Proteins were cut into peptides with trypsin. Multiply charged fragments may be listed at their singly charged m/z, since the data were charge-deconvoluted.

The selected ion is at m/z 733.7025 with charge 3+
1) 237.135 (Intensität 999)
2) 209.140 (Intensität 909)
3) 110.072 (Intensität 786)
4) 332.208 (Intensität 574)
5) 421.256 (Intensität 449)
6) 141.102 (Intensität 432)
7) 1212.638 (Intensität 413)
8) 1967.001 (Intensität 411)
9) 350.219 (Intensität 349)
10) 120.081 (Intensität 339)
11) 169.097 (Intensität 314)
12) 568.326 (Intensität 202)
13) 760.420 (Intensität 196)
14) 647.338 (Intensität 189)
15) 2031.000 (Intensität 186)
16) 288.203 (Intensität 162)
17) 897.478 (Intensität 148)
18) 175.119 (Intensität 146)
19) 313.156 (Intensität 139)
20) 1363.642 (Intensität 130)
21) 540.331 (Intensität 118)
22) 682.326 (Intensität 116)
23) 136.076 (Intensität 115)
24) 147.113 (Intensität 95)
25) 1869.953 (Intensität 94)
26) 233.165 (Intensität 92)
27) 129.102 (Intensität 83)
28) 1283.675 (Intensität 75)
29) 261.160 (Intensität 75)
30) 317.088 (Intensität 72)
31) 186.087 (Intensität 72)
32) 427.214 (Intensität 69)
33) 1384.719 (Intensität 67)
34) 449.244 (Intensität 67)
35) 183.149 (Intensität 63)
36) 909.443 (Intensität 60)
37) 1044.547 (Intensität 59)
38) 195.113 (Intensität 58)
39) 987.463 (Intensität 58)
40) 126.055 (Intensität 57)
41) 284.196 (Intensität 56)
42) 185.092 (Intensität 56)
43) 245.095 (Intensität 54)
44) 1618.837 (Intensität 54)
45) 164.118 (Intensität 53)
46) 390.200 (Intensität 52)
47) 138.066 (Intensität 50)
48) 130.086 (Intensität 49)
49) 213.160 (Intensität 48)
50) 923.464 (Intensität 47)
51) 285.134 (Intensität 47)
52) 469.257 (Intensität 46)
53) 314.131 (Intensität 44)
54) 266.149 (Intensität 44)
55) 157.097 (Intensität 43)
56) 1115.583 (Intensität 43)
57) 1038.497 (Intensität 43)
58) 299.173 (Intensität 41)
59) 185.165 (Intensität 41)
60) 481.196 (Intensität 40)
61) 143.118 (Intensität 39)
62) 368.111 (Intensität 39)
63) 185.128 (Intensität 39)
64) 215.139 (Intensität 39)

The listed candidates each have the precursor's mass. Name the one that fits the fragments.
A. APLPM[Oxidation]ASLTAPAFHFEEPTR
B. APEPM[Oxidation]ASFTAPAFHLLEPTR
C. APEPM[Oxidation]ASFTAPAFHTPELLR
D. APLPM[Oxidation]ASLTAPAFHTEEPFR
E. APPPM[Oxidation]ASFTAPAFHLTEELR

E fits best.

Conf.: 99%
Marked peaks: 110.072 = imm. H, 120.081 = imm. F, 141.102 = a2, 169.097 = b2, 175.119 = y1, 266.149 = b3, 288.203 = y2, 449.244 = y7++, 469.257 = AFHL internal, 647.338 = y5, 760.420 = y6, 897.478 = y7, 923.464 = b10-CH4SO, 987.463 = b10, 1044.547 = y8, 1115.583 = y9, 1212.638 = y10, 1283.675 = y11, 1384.719 = y12, 1618.837 = y14, 1869.953 = y17-CH4SO, 1967.001 = y18-CH4SO, 2031.000 = y18